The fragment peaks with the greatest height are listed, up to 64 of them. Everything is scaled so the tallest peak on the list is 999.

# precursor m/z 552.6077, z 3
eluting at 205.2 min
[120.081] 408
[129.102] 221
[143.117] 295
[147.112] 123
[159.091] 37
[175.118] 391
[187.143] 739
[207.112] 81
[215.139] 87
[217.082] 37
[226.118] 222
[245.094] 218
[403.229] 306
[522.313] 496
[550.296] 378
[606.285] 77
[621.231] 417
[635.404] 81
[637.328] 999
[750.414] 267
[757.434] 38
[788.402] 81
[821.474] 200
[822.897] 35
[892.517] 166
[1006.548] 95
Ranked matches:
1. TLPM(ox)FNDALSFVER (99%)
Modifications: oxidation on M4 | Elemental formula: C74H114N18O23S | Mass error: -0.7 ppm | Share of listed intensity explained: 65% | Cleavages seen: 6 of 13 | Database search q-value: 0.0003 | Precursor neutral mass: 1654.801 Da
What each peak is: {"637.328": "y5+", "187.143": "a2+", "621.231": "PM(ox)FND internal", "120.081": "immonium F", "175.118": "y1+", "550.296": "y4+", "403.229": "y3+", "750.414": "y6+", "245.094": "PM(ox) internal", "215.139": "b2+"}

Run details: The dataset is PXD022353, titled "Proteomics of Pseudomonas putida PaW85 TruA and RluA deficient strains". Sample organism: Pseudomonas putida KT2440. Conditions of this sample: strain: PaW85 (KT2440 isogenic); material: whole cells; genotype: wild type; medium: M9 glucose + casamino acids; time: mid-log phase. Proteolytic enzyme: trypsin. Spectrometer: LTQ Orbitrap XL.